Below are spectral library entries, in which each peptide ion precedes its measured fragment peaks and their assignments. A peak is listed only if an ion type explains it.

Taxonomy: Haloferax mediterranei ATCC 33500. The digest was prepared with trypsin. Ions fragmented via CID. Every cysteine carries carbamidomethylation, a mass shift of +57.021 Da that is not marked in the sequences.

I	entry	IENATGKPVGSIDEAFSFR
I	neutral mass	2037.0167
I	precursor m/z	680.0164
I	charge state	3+
m/z           intensidad    asignación
70.0638       11            imm(P)
72.0811       9             imm(V)
86.0956       100           imm(L/I)
87.0560       24            imm(N)
120.0816      13            imm(F)
173.1268      14            int(SI-CO)
175.1176      22            y1
197.1272      14            int(PV)
201.1234      44            int(SI)
215.1402      36            a2
243.1338      32            b2
409.2220      20            y3
492.7471      8             y8²⁺
556.2942      9             y4
575.3068      13            b12-H2O²⁺
633.3289      10            b13-NH3²⁺
662.8410      14            y12²⁺
674.3306      11            precursor-NH3³⁺
756.3716      10            y6
805.9043      19            y15²⁺
898.4395      24            y17²⁺
1128.5273     9             y10
1282.6572     8             b13
1324.6516     9             y12
Confidence in the match: 99%

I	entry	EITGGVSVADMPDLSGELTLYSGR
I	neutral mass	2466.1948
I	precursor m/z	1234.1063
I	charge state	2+
m/z           intensidad    asignación
72.0809       14            imm(V)
74.0595       11            imm(T)
175.1187      19            y1
215.1412      21            a2
232.1390      34            y2
243.1337      20            b2
286.1376      10            int(VAD)
319.1689      95            y3
458.2156      14            b5
482.2364      100           y4
529.2992      38            a6
539.2832      36            b6-H2O
557.2918      48            b6
595.3218      23            y5
626.3133      40            b7-H2O
644.3285      30            b7
696.3605      19            y6
715.3925      17            a8
725.3795      34            b8-H2O
743.3880      31            b8
796.4041      18            b9-H2O
809.4446      22            y7
814.4225      18            b9
929.4609      23            b10
1042.4818     33            b11-H2O
1060.5031     54            b11
1113.0435     13            y22²⁺
1113.5399     32            y22²⁺ M+1
1225.5825     17            precursor-NH3²⁺
1407.6912     85            y13
1538.7401     35            y14
Confidence in the match: 99%